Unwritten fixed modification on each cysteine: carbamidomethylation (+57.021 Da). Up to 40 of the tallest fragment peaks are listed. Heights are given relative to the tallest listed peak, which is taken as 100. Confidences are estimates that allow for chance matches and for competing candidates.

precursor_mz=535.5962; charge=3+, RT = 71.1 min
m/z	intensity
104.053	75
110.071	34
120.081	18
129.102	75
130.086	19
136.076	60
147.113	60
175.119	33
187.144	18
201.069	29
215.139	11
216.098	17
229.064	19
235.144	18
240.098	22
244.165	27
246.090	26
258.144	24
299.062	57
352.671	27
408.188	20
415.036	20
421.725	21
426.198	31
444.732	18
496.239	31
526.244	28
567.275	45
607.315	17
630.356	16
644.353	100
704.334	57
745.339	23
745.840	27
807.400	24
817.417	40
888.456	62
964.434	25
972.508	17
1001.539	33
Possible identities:
1. MNEQTLAIHAGYEK, probability 99%
Modifications: none
Molecular formula: C69H109N19O23S
Calculated monoisotopic mass: 1603.7664 Da
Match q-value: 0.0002
Observed mass: 1603.767 Da
Annotation:
147.11 → y1+
496.24 → y4+
567.28 → y5+
704.33 → y6+
352.67 → y6++
817.42 → y7+
888.46 → y8+
444.73 → y8++
1001.54 → y9+
246.09 → b2+
129.10 → y1-H2O+
130.09 → y1-NH3+
258.14 → y2-H2O+
607.32 → y11-NH3++
229.06 → b2-NH3+
187.14 → int. TL-CO
215.14 → int. TL
104.05 → immonium M
110.07 → immonium H
136.08 → immonium Y

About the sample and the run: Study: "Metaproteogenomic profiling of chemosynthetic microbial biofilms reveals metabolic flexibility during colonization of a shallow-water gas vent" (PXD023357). The sample: organism: microbial mat metagenome (Epsilon- and Gammaproteobacteria); material: filamentous microbial biofilm; setting: shallow-water marine gas vent, about 3 m depth; extract: total protein, Laemmli buffer and urea, in-gel trypsin digest; method: label-free nanoLC-MS/MS, C18, Q Exactive HF, data-dependent acquisition. Proteins were proteolysed with trypsin.